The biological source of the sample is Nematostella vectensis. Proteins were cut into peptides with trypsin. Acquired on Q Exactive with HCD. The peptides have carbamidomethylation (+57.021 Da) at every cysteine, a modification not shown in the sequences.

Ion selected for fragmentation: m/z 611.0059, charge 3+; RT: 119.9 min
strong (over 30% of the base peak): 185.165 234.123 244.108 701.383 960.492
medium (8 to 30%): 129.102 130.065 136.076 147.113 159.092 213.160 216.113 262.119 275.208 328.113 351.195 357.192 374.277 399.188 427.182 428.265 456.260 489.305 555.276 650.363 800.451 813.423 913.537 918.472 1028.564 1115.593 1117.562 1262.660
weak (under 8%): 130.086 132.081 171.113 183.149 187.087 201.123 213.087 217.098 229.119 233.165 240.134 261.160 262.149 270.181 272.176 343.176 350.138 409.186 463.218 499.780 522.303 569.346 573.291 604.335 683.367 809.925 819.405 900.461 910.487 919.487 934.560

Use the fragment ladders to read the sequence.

The precursor sits at m/z 611.0059 with charge 3+, so the neutral mass is 1829.996 Da.

Series: y; read from: C-terminus; start: water plus a proton (19.018):
y1 147.113: +128.095 = K
y2 275.208: +128.095 = K
y3 374.277: +99.069 = V
y4 489.305: +115.028 = D
y5 604.335: +115.030 = D
y6 701.383: +97.048 = P
y7 800.451: +99.068 = V
y8 913.537: +113.086 = L/I
y9 1028.564: +115.027 = D
y10 1115.593: +87.029 = S
y11 1262.660: +147.067 = F
Subtract the last y ion from the whole peptide (MH+): 568.34 = an unresolved gap

b series (read from the N-terminus; start 1.007, a proton):
b2 213.160: +212.153 = a gap (could be L/I + V, in either order)
b3 270.181: +57.021 = G
b4 456.260: +186.079 = W
b5 569.346: +113.086 = L/I
b? 918.472: +349.126 = a gap (could be W + Y, in either order)

Sequence with mass gaps: <212.153>GWLFSDLVPDDVKK. Any L could be I.

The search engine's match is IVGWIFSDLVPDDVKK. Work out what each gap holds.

- IV: calculated 212.152, observed 212.153
The peptide's calculated mass is 1829.993 Da.

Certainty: very high, 99%
Assignments: 129.102 y1-H2O, 130.086 y1-NH3, 147.113 y1, 159.092 Imm-W, 185.165 a2, 201.123 internal DL-CO, 213.087 internal PD, 213.160 b2, 216.113 internal GW-CO, 229.119 internal DL, 233.165 internal IF-CO, 244.108 internal GW, 261.160 internal IF, 270.181 b3, 275.208 y2, 328.113 internal PDD, 343.176 internal VGW, 351.195 y6²⁺, 357.192 internal GWI, 374.277 y3, 427.182 internal VPDD, 428.265 a4, 456.260 b4, 463.218 internal IFSD, 489.305 y4, 555.276 internal PDDVK, 569.346 b5, 604.335 y5, 683.367 y6-H2O, 701.383 y6, 800.451 y7, 809.925 y14²⁺, 900.461 b8-H2O, 913.537 y8, 918.472 b8, 1028.564 y9, 1115.593 y10, 1262.660 y11